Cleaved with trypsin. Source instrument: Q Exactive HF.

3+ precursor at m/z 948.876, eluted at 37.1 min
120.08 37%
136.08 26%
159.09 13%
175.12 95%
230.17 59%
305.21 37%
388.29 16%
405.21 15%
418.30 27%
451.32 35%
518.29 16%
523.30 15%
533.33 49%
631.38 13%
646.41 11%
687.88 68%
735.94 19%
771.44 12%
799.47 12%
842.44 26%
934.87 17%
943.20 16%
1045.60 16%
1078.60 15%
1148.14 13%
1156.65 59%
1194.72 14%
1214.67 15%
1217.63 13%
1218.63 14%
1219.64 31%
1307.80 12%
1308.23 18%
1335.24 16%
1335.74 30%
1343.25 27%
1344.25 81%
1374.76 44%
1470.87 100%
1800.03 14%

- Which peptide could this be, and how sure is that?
  [TMTpro]-LDLAGRDLTDYLMK[TMTpro]ILTER
Probability: 99%

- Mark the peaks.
  y(9) at 1470.87, y(1) at 175.12, b(10)^2+ at 687.88, y(17)^2+ at 1156.65, b(2) at 533.33, b(10) at 1374.76, tag ion at 305.21, b(1) at 418.30, imm(Y) at 136.08, y(9)^2+ at 735.94, y(4) at 518.29, b(7) at 1045.60, parent-17^3+ at 943.20, y(3) at 405.21, b(7)^2+ at 523.30, y(7) at 1194.72, y(12) at 1800.03, y(17)-17^2+ at 1148.14, y(5) at 631.38, y(8) at 1307.80, y(17)^3+ at 771.44, b(3) at 646.41